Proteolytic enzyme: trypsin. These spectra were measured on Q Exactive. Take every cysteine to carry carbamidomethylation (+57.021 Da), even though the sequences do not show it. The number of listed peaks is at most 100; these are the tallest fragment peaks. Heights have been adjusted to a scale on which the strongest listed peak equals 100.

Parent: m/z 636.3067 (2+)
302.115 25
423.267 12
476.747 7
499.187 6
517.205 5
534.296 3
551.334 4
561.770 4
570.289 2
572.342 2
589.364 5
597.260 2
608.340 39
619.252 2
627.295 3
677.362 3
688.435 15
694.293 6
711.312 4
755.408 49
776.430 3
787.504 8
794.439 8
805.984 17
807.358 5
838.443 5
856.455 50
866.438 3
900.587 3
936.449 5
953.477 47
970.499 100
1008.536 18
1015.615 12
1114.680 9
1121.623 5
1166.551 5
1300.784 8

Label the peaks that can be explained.
608.340	y5+
755.408	y6+
856.455	y7+
970.499	y8+
302.115	b2+
517.205	b4+
534.296	y4-NH3+
838.443	y7-H2O+
953.477	y8-NH3+
476.747	y8-H2O++
499.187	b4-H2O+
627.295	precursor-H2O++

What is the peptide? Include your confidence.
DWNTFGQYLK (confidence 0.99)
Probably mixed in: VPTPNVSVVDLVVQVSKK (3+), giving y5+ 589.364, y6+ 688.435, y7+ 787.504, b8+ 794.439, y8+ 900.587, b10+ 1008.536, y9+ 1015.615, y10+ 1114.680, b11+ 1121.623, y12+ 1300.784